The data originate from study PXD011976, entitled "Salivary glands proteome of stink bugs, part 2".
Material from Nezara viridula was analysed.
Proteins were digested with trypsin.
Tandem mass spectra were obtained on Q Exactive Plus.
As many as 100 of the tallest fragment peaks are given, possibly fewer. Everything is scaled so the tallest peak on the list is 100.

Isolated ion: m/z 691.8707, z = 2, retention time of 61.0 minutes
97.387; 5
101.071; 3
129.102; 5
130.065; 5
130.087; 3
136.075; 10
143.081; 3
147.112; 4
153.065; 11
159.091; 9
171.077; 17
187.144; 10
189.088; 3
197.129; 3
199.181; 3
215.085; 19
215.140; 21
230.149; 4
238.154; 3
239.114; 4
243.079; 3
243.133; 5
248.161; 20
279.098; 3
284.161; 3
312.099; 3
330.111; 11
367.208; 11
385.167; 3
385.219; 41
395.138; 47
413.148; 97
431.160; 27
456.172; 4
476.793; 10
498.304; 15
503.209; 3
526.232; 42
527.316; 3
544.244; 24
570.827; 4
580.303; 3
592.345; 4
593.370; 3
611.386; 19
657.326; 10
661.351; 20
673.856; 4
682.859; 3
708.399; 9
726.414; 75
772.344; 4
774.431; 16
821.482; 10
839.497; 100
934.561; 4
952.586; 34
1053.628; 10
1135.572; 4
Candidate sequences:
1) C[+39.9949]VSTLLDLIHTK	moderate
Measured neutral mass: 1381.727 Da
Peak identities: 839.497 -> y7, 413.148 -> b4-H2O, 726.414 -> y6, 526.232 -> b5-H2O, 385.219 -> y3, 952.586 -> y8, 431.160 -> b4, 544.244 -> b5, 215.140 -> int. TL, 248.161 -> y2, 215.085 -> a2, 611.386 -> y5, 171.077 -> int. ST-H2O, 498.304 -> y4, 330.111 -> b3, 367.208 -> y3-H2O, 821.482 -> y7-H2O, 657.326 -> b6, 187.144 -> int. TL-CO, 476.793 -> y8²⁺, 1053.628 -> y9, 708.399 -> y6-H2O, 129.102 -> y1-H2O, 1135.572 -> b10, 147.112 -> y1, 570.827 -> y10²⁺, 239.114 -> int. HT, 934.561 -> y8-H2O, 230.149 -> y2-H2O, 772.344 -> b7, 527.316 -> y9²⁺, 682.859 -> precursor-H2O²⁺, 593.370 -> y5-H2O, 130.087 -> y1-NH3, 197.129 -> int. TL-H2O, 312.099 -> b3-H2O, 189.088 -> int. ST, 243.079 -> b2